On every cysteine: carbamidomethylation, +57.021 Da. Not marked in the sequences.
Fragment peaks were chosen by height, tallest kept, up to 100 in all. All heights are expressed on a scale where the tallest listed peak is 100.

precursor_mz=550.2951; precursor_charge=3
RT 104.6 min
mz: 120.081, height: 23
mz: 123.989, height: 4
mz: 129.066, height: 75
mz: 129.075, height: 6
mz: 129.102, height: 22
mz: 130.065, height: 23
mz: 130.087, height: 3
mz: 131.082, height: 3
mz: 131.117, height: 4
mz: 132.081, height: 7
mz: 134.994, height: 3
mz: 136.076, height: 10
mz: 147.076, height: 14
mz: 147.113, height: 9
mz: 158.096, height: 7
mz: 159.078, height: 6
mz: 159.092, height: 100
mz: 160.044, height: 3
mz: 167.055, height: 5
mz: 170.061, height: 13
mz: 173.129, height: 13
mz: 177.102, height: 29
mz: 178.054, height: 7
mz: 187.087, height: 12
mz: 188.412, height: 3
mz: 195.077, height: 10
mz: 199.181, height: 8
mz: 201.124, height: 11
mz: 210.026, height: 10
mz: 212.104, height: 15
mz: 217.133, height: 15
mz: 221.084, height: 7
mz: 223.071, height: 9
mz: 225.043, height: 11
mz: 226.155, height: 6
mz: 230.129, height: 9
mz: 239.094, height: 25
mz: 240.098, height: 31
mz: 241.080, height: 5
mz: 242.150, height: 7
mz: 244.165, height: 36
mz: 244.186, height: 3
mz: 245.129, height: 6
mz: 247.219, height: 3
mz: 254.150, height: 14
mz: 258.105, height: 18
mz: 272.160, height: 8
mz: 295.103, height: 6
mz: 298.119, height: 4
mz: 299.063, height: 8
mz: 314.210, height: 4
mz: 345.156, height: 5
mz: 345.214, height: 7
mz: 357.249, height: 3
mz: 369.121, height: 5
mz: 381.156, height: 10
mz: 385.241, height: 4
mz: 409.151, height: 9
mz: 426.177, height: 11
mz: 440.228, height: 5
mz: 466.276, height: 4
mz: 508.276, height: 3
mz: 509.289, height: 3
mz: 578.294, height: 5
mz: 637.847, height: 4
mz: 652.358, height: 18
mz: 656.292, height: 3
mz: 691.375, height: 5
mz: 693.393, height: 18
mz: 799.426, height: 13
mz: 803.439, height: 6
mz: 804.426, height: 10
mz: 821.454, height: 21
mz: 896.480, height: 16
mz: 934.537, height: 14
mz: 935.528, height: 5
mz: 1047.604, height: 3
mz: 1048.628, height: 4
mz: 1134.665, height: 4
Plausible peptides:
1. EQWASLIQGKYTPK (99%)
Chemical formula: C76H117N19O22; Calculated monoisotopic mass: 1647.8621 Da; Cleavages seen: 9 of 13; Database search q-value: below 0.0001; Source protein: Uncharacterized protein (LtaPh_1612200, A0A640KCQ4); Species: Leishmania tarentolae; Precursor neutral mass: 1647.863 Da; Residues the ladder does not order: E1-Q2, W3-A4, S5-L6, G9-K10
Matched peaks:
129.102	y1-H2O
130.087	y1-NH3
136.076	Y immonium
147.113	y1
159.092	W immonium
226.155	y2-H2O
240.098	b2-H2O
241.080	b2-NH3
244.165	y2
254.150	int. ASL-H2O
258.105	b2
272.160	int. ASL
314.210	int. SLI
345.156	int. WAS
345.214	y3
426.177	b3-H2O
508.276	y4
693.393	y6
803.439	y7-H2O
804.426	y7-NH3
821.454	y7
934.537	y8
1134.665	y10

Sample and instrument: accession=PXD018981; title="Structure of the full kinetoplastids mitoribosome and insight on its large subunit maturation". Organisms in this study: Leishmania tarentolae and Trypanosoma cruzi cruzi. Protein cleavage by trypsin. The mass spectrometer used for acquisition was Q Exactive.